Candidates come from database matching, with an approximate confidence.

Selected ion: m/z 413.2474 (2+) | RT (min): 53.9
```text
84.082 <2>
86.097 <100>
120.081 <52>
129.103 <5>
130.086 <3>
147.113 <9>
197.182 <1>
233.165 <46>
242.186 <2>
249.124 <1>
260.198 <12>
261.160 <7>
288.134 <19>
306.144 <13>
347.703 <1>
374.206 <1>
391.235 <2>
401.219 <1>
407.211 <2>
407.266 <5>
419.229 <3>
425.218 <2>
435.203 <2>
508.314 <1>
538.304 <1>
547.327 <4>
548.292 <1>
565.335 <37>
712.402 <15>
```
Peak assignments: imm(K-NH3) 84.08 | imm(L/I) 86.10 | imm(F) 120.08 | y1-H2O 129.10 | y1-NH3 130.09 | y1 147.11 | a2 233.17 | y2-H2O 242.19 | int(TF) 249.12 | y2 260.20 | b2 261.16 | int(FGT-H2O) 288.13 | int(FGT) 306.14 | y6-H2O^2 347.70 | a4 391.24 | b4-H2O 401.22 | y3 407.27 | b4 419.23 | y4 508.31 | y5-H2O 547.33 | b5-H2O 548.29 | y5 565.34 | y6 712.40
Suggested sequence: LFGTFLK - 0.99
Mods: none
Elemental formula: C42H64N8O9
Theoretical neutral mass: 824.4796 Da
Error: +0.8 ppm
Protein match: Glutamate--cysteine ligase (SMACR_03225, A0A8S8ZUE6)
Location: 688-694
Species: Sordaria macrospora
Precursor neutral mass: 824.480 Da
Order taken from the database: none

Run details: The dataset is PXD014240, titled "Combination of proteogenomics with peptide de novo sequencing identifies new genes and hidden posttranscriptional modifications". The origin of the sample is Sordaria macrospora. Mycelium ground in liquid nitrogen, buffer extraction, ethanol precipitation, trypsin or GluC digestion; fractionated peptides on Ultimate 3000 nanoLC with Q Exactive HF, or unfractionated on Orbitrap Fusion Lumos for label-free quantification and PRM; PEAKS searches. Sample details: strain: R19027 (wild type); genotype: wild type; genome: PRJNA391581; material: mycelium; time: 7 days; medium: BMM liquid medium; method: trypsin digestion, pH 8. Protein cleavage by trypsin.